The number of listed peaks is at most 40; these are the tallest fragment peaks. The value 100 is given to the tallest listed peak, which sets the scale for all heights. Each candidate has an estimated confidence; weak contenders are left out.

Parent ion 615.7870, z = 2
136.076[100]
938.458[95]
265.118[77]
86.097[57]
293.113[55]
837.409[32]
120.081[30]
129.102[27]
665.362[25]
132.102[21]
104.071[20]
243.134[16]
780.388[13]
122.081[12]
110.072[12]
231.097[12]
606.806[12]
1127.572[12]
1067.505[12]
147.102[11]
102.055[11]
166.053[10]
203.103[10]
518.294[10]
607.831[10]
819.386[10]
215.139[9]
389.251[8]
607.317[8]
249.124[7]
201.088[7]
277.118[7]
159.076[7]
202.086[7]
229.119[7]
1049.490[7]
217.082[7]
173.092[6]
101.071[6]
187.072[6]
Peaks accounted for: 136.076 [immonium Y]; 938.458 [y8+]; 265.118 [a2+]; 86.097 [immonium L/I]; 293.113 [b2+]; 837.409 [y7+]; 120.081 [immonium F]; 665.362 [y5+]; 132.102 [y1+]; 780.388 [y6+]; 231.097 [internal-ET]; 1067.505 [y9+]; 102.055 [immonium E]; 203.103 [internal-ET-CO]; 518.294 [y4+]; 215.139 [y2-H2O+]; 389.251 [y3+]; 249.124 [internal-FE-CO]; 277.118 [internal-FE]; 159.076 [internal-TG]; 1049.490 [y9-H2O+]
Rank 1: YETGDFERTL (prob. 99%)
Monoisotopic mass: 1229.5564 Da | Mass error: +2.4 ppm | Matched intensity: 75% | Bonds covered: 8 of 9 | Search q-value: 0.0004 | Protein match: Platelet-activating factor acetylhydrolase IB subunit beta (PAFAH1B1, P43034) | Protein positions: 137-146 | Measured neutral mass: 1229.559 Da

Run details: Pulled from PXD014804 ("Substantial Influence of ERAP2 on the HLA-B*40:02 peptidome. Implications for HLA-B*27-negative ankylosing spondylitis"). The sample comes from Homo sapiens. Sample details: strain: HMy2.C1R transfected with HLA-B*40:02; material: B lymphoblastoid cells; extract: HLA class I-bound peptides (W6/32 immunoaffinity, acid elution). Was there a digestion step? No, the peptides were measured without protease treatment. The instrument in this experiment was Q Exactive; ions were fragmented by HCD.